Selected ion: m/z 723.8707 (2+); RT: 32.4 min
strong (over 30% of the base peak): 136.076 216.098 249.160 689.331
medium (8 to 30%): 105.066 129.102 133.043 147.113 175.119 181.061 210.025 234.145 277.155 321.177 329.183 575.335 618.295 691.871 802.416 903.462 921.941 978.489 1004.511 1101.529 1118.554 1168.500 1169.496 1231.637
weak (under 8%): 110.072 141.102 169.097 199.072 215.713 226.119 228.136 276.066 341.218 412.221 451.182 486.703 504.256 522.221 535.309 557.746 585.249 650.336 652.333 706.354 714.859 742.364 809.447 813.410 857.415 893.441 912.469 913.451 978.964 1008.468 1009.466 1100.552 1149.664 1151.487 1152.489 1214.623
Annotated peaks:
216.10 b(2)
689.33 y(6)
1118.55 y(10)
802.42 y(7)
903.46 y(8)
1004.51 y(9)
329.18 b(3)
1231.64 y(11)
618.30 y(5)
175.12 y(1)
1101.53 y(10)-NH3
199.07 b(2)-NH3
504.26 y(4)
714.86 precursor-H2O 2+
228.14 int(IN)
1100.55 y(10)-H2O
Sequences that fit: {"SQINTTIANTNNR": 0.99}
PTMs: none
Formula: C57H99N21O23
Calculated mass: 1445.7223 Da
Precursor mass error: +3.2 ppm
Matched intensity: 40%
Cleavages seen: 9 of 12
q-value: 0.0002
Protein match: Soluble NSF Attachment Protein (SNAP) Receptor (SNARE) (SNR11, D7G5P2)
Organism: Ectocarpus siliculosus
Residues whose order the peaks leave open: S1-Q2, T10-N12

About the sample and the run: Taxon: Ectocarpus siliculosus. Sample conditions: strain: Ec32; material: histones from isolated nuclei; extract: acid-extracted histones, SDS-PAGE gel band, protease digest. Protease for the digest: trypsin. Fragmentation by HCD; spectra measured on Q Exactive HF-X.